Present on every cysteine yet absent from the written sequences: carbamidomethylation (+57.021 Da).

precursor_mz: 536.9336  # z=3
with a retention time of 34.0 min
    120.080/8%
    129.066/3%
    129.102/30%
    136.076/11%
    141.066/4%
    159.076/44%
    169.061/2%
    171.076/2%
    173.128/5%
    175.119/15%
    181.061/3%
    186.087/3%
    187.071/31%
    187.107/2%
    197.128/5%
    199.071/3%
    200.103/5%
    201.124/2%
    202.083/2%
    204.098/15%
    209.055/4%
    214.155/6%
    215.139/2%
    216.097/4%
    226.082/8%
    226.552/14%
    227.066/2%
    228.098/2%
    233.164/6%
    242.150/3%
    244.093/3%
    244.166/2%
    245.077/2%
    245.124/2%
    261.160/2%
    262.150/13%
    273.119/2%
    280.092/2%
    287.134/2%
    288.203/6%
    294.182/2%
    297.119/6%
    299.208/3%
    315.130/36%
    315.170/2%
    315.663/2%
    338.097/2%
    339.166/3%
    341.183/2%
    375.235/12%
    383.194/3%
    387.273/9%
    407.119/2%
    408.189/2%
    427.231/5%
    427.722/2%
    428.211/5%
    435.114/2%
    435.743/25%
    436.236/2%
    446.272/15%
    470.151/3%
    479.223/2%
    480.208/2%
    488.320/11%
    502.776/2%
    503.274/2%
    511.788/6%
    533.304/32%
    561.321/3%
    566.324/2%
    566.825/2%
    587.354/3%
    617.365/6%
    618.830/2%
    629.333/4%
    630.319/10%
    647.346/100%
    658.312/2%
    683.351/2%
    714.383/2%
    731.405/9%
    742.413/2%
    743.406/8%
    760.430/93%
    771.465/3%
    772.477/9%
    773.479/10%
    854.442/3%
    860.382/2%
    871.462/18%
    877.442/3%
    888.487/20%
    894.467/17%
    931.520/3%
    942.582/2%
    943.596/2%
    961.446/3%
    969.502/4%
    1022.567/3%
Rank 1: ENEDVKYNETVLR
Certainty: confident, 99%
Close rivals: none
Mods: none
Mass error: -0.1 ppm
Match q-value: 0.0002
Measured neutral mass: 1607.779 Da
Residues whose order the peaks leave open: E1-N2
Annotation: 136.076 = imm(Y) | 175.119 = y1 | 216.097 = a2 | 226.082 = b2-H2O | 227.066 = b2-NH3 | 244.093 = b2 | 288.203 = y2 | 387.273 = y3 | 470.151 = b4-H2O | 488.320 = y4 | 502.776 = y8-H2O^2 | 503.274 = y8-NH3^2 | 511.788 = y8^2 | 561.321 = y9^2 | 617.365 = y5 | 618.830 = y10^2 | 683.351 = y11^2 | 714.383 = y6-NH3 | 731.405 = y6 | 860.382 = b7-H2O | 877.442 = y7-NH3 | 894.467 = y7 | 1022.567 = y8

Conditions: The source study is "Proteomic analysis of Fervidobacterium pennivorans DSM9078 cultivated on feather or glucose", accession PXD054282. Biological source: Fervidobacterium pennivorans DSM 9078. Proteins were cut into peptides with trypsin. Acquired on Orbitrap Exploris 480.